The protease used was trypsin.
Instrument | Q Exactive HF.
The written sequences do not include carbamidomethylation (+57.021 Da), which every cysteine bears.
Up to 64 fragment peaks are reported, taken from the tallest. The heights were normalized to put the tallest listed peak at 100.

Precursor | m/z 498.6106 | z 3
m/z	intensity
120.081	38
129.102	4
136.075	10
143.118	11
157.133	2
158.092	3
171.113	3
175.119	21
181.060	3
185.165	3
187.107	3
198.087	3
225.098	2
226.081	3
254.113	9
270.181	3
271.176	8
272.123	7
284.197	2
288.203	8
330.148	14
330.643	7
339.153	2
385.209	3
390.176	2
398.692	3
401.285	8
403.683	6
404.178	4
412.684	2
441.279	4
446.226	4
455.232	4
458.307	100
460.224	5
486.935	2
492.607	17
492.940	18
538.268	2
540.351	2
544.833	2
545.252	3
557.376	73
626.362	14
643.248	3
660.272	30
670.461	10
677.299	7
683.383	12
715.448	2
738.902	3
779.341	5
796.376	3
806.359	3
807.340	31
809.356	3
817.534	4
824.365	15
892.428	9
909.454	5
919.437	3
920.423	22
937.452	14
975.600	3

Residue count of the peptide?
Peptide length = 12 residues.

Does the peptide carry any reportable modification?
No, there is none to report.

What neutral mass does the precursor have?
1492.810 Da; that is (m/z − 1.00728) times 3.

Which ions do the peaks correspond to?
120.081: imm. F | 136.075: imm. Y | 143.118: int(GL-CO) | 158.092: y1-NH3 | 171.113: int(GL) | 175.119: y1 | 225.098: b2-H2O | 226.081: b2-NH3 | 270.181: int(LVG) | 271.176: y2-NH3 | 284.197: int(GLL) | 288.203: y2 | 330.148: b5-H2O^2+ | 330.643: b5-NH3^2+ | 339.153: b5^2+ | 401.285: y3 | 403.683: b6-H2O^2+ | 404.178: b6-NH3^2+ | 412.684: b6^2+ | 441.279: y4-NH3 | 458.307: y4 | 460.224: b7-H2O^2+ | 492.607: p-H2O^3+ | 492.940: p-NH3^3+ | 538.268: b9-H2O^2+ | 540.351: y5-NH3 | 544.833: y9^2+ | 557.376: y5 | 626.362: y10^2+ | 660.272: b5-NH3 | 670.461: y6 | 677.299: b5 | 683.383: y11^2+ | 796.376: a6 | 806.359: b6-H2O | 807.340: b6-NH3 | 817.534: y7 | 824.365: b6 | 909.454: a7 | 919.437: b7-H2O | 920.423: b7-NH3 | 937.452: b7

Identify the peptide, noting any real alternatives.
QNYRDFLVGLLR
Probability correct: 99%
Lower-ranked matches: none

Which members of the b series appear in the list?
b5, b6 and b7.

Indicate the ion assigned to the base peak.
m/z 458.307 = y4; the last 4 residues (GLLR), charge 1+.

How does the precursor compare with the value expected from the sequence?
The m/z should be 498.6123 in theory, so the error is -3.4 ppm.